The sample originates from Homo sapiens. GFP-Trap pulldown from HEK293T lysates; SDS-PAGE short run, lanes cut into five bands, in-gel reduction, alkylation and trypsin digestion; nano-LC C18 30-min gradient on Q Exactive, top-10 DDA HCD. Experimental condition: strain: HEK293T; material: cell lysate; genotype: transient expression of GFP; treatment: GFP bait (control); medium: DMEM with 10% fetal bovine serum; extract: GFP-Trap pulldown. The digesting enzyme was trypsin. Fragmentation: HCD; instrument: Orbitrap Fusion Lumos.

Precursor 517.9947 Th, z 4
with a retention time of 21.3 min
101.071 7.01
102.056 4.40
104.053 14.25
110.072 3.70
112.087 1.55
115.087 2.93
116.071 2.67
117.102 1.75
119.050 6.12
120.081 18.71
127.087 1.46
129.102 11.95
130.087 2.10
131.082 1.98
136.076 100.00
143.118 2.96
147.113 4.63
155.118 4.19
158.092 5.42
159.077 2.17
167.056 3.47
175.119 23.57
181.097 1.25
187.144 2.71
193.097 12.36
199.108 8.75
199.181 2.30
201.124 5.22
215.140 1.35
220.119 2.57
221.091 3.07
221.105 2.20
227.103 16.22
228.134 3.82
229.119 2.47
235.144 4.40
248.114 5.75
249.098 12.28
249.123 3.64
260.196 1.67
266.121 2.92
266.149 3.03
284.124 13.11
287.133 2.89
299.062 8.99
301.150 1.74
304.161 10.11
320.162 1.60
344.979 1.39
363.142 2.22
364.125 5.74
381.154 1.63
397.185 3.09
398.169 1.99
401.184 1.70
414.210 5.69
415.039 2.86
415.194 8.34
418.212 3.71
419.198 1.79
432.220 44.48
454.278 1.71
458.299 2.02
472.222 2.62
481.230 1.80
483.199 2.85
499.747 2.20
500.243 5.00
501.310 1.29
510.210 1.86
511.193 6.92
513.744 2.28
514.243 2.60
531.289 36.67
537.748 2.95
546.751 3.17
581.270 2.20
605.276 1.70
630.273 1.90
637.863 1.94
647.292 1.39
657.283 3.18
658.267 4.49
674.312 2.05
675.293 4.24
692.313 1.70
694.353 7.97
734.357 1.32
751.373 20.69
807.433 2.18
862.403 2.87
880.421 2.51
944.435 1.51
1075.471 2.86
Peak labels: y1 +R at 175.119 | y2 +E at 304.161 | y3 +Q at 432.220 | y4 +V at 531.289 | y4^2+ at 266.149 | y5 +Y at 694.353 | y6 +G at 751.373 | y7 +E at 880.421 | b3 +QHD at 381.154 | b5 +FF at 675.293 | b8^2+ +KSA at 481.230 | b9^2+ +M at 546.751 | b10^3+ +P at 397.185 | y1-17 at 158.092 | y2-17 at 287.133 | y3-18 at 414.210 | y3-17 at 415.194 | y7-18 at 862.403 | y10-18^2+ at 581.270 | b2-18 at 248.114 | b2-17 at 249.098 | b3-18 at 363.142 | b3-17 at 364.125 | b4-18 at 510.210 | b4-17 at 511.193 | b5-18 at 657.283 | b5-17 at 658.267 | b8-17 at 944.435 | b8-18^2+ at 472.222 | b9-17 at 1075.471 | b9-18^2+ at 537.748 | a1 at 101.071 | a5 at 647.292 | int SA-28 at 131.082 | int SA at 159.077 | int GY-28 at 193.097 | int PE-28 at 199.108 | int GY at 221.091 | int PE at 227.103 | int VQ at 228.134 | int PEG at 284.124 | int GYV at 320.162 | int KSAM at 418.212 | int PEGYVQ at 674.312 | imm. E at 102.056 | imm. M at 104.053 | imm. H at 110.072 | imm. R-17 at 112.087 | imm. F at 120.081 | imm. Y at 136.076
ID: QHDFFKSAMPEGYVQER (prob. 0.99)
Modified residues: none | Elemental formula: C92H133N25O28S | Intensity explained: 78% | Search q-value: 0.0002 | Observed mass: 2067.950 Da | Residues the ladder does not order: Q1-D3, K6-A8